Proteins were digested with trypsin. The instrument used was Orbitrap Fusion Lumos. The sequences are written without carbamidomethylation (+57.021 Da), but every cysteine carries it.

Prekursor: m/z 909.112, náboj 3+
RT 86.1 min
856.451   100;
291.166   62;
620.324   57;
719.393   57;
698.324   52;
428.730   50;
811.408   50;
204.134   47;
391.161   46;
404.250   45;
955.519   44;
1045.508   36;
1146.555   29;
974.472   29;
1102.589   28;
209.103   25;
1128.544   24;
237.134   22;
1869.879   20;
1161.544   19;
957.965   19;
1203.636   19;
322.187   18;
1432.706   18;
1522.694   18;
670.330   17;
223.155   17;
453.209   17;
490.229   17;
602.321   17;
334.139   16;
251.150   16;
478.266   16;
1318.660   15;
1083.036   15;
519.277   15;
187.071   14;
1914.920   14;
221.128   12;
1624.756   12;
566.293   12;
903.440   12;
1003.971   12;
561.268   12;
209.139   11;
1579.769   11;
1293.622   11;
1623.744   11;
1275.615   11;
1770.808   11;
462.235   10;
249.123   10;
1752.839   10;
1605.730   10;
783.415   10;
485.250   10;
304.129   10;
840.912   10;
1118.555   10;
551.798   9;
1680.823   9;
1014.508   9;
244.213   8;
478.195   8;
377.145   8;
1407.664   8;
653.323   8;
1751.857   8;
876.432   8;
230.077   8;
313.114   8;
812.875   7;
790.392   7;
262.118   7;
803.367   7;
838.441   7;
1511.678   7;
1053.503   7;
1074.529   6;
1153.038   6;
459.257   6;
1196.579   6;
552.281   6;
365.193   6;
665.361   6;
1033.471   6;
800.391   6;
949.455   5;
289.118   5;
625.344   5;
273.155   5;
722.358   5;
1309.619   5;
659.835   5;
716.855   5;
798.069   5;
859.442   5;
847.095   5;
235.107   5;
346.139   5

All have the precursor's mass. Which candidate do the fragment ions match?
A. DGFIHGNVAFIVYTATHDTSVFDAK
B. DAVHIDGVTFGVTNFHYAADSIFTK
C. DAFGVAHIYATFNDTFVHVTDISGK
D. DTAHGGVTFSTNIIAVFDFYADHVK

Choice C, DAFGVAHIYATFNDTFVHVTDISGK. Matched b and y ions stand at 0 for A, 1 for B, 48 for C and 0 for D.

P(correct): 99%
Marked peaks:
  856.45 y8
  291.17 y3
  620.32 y6
  719.39 y7
  698.32 b7
  428.73 y8^2+
  811.41 b8
  204.13 y2
  391.16 b4
  404.25 y4
  955.52 y9
  1045.51 b10
  1146.56 b11
  974.47 b9
  1102.59 y10
  209.10 internal AH
  1128.54 b11-H2O
  237.13 internal VH
  1869.88 b17
  1161.54 b21^2+
  957.97 y17^2+
  1203.64 y11
  322.19 internal AHI
  1432.71 y13
  1522.69 b14
  670.33 a7
  223.16 internal HI-CO
  453.21 internal HVTD
  490.23 b5
  602.32 y11^2+
  334.14 b3
  251.15 internal HI
  478.27 y9^2+
  1318.66 y12
  1083.04 y19^2+
  519.28 y5
  187.07 b2
  1914.92 y17
  221.13 internal TF-CO
  1624.76 b15 isotope
  903.44 precursor-NH3^3+
  1003.97 b18^2+
  561.27 b6
  209.14 internal VH-CO
  1579.77 y14
  1293.62 b12
  1623.74 b15
  1275.62 b12-H2O
  1770.81 b16
  462.24 a5
  249.12 internal TF
  1605.73 b15-H2O
  783.42 a8
  485.25 internal AHIY
  840.91 y15^2+
  1118.56 y20^2+
  551.80 y10^2+
  1680.82 y15
  1014.51 y18^2+
  478.20 internal TFND
  377.15 internal FND
  1407.66 b13
  1751.86 y16
  876.43 y16^2+
  230.08 internal ND
  790.39 y14^2+
  262.12 internal FN
  803.37 b15-H2O^2+
  838.44 y8-H2O
  1053.50 b19^2+
  1074.53 y19-NH3^2+
  1153.04 b21-NH3^2+
  365.19 internal GVAH
  949.46 y17-NH3^2+
  273.16 y3-H2O
  659.84 y12^2+
  716.86 y13^2+
  798.07 y22^3+
  847.10 y23^3+
  235.11 internal YA